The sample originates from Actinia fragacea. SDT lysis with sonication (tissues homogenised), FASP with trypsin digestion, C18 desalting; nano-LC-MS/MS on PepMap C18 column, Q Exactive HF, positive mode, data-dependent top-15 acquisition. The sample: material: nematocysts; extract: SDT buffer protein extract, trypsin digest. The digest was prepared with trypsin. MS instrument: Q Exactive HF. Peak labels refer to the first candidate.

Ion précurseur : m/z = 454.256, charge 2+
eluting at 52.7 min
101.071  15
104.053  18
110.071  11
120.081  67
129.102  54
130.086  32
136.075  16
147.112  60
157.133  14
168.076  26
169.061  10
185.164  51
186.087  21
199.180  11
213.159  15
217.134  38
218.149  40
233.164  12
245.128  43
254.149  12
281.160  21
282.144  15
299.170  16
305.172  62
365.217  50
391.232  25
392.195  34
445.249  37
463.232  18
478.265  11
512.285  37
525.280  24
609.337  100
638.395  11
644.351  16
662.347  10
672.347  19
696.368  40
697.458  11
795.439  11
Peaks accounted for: 147.112 y1; 218.149 y2; 365.217 y3; 512.285 y4; 609.337 y5; 305.172 y5^2; 186.087 b2; 299.170 b3; 129.102 y1-H2O; 130.086 y1-NH3; 168.076 b2-H2O; 169.061 b2-NH3; 281.160 b3-H2O; 282.144 b3-NH3; 525.280 b5-H2O; 672.347 b6-H2O; 101.071 a1; 445.249 p-H2O^2; 217.134 int PF-CO; 245.128 int PF; 392.195 int PFF; 463.232 int PFFA; 120.081 F immonium
Candidate sequences:
1) QGLPFFAK (confidence 0.99)
Monoisotopic mass: 906.4963 Da
Explained intensity: 74%
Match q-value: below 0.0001
Measured neutral mass: 906.497 Da